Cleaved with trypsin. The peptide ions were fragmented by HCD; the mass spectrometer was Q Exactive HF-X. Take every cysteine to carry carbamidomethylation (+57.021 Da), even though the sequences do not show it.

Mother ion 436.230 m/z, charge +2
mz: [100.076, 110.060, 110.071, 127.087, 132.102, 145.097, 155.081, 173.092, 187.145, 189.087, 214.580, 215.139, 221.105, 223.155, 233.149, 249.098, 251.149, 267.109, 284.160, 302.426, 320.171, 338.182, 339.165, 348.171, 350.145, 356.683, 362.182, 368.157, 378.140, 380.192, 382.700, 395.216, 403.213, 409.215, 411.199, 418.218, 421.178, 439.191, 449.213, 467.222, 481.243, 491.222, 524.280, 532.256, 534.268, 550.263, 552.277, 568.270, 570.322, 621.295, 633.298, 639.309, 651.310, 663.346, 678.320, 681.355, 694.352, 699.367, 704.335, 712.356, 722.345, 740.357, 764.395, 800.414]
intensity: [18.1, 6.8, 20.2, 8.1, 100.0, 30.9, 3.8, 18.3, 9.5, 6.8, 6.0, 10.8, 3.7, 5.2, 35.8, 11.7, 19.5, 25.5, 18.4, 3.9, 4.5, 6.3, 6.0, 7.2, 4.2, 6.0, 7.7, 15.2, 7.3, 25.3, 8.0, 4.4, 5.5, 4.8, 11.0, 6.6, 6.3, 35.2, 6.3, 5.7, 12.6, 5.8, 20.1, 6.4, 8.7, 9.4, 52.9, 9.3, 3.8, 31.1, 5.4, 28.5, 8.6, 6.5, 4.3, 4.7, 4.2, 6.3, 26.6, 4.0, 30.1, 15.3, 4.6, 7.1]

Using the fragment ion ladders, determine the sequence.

Since the precursor at m/z 436.230 has charge 2+, its neutral mass is 870.445 Da.

y ladder (C-terminus first), start = water + proton (19.018):
y1 132.102: +113.084 = L/I
y2 233.149: +101.047 = T
y? 570.322: +337.173 = a gap, not read here
y? 699.367: +129.045 = E
y? 800.414: +101.047 = T
The whole peptide (MH+) lies 71.04 above the last y ion, matching A

The b-ion series, read from the N-terminus, with a start of 1.007 (one proton):
b2 173.092: +172.085 = possibly A + T (order not shown)
b4 439.191: +266.099 = possibly E + H (order not shown)
b5 552.277: +113.086 = L/I
b6 639.309: +87.032 = S
b7 740.357: +101.048 = T
What is left from the last b ion to MH+ less water: 113.09 = L/I

Between the cleavages of b 439.191 and y 570.322, by the precursor mass: 137.05 = H

Peptide match ATEHLSTL; calc. mass 870.445 Da. The mass differences alone cannot distinguish L from I.

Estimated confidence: 99%
Marked peaks: y1 132.102 | b5 552.277 | y2 233.149 | b4 439.191 | b6-H2O 621.295 | a2 145.097 | b7-H2O 722.345 | b6 639.309 | internal EH 267.109 | internal EHL 380.192 | imm(H) 110.071 | a5 524.280 | internal HL 251.149 | b2 173.092 | b7 740.357 | internal TEH 368.157 | internal TEHL 481.243 | internal EH-H2O 249.098 | a4 411.199 | y2-H2O 215.139 | b5-H2O 534.268 | internal EHL-H2O 362.182 | y7 800.414 | internal ST 189.087 | internal HLS 338.182 | b4-H2O 421.178 | y6 699.367 | internal EHLS 467.222 | internal HL-CO 223.155 | y6-H2O 681.355 | internal HLS-H2O 320.171 | internal TEH-H2O 350.145 | b2-H2O 155.081 | y5 570.322